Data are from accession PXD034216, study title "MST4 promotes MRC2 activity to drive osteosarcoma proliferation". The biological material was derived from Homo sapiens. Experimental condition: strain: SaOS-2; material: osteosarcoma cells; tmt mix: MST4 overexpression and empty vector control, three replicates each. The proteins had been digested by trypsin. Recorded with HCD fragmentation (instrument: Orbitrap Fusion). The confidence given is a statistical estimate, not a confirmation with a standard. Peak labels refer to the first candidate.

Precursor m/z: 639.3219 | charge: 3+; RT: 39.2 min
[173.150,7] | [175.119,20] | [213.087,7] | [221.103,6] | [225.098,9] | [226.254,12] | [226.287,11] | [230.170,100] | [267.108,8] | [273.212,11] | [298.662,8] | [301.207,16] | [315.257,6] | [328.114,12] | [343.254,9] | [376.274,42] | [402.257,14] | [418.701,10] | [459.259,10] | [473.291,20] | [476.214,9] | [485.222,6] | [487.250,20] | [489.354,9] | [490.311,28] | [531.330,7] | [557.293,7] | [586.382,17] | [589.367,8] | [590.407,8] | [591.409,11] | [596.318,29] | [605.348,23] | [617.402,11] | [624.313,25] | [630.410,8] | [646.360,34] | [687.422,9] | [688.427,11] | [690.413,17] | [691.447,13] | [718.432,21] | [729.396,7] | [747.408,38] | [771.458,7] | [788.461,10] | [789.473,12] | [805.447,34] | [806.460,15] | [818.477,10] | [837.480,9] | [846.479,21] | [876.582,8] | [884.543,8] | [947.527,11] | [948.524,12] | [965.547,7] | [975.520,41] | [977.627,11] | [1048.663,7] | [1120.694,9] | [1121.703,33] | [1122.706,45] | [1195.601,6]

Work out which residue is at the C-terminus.
Arginine, written R.

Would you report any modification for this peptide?
The answer is yes: a TMT 6/10/11-plex tag on the N-terminus and carbamidomethylation on C2.

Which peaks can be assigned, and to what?
y1 +R 175.119, y5 589.367, y6 +T 690.413, y7 +F 837.480, y8 +Q 965.547, y10 +DD 1195.601, b2 +[+229.1629]-PC[+57.0215] 487.250, b3 +H 624.313, b5++ +PD 418.701, b6++ +D 476.214, y8-H2O 947.527, y8-NH3 948.524, a2 459.259, a3 596.318, whole tag 230.170

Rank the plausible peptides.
{"[+229.1629]-PC[+57.0215]HPDDQFTTSILR": "99%"}

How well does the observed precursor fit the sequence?
That is an error of -1.2 ppm, since the calculated m/z is 639.3226.

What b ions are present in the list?
b2, b3, b5 and b6.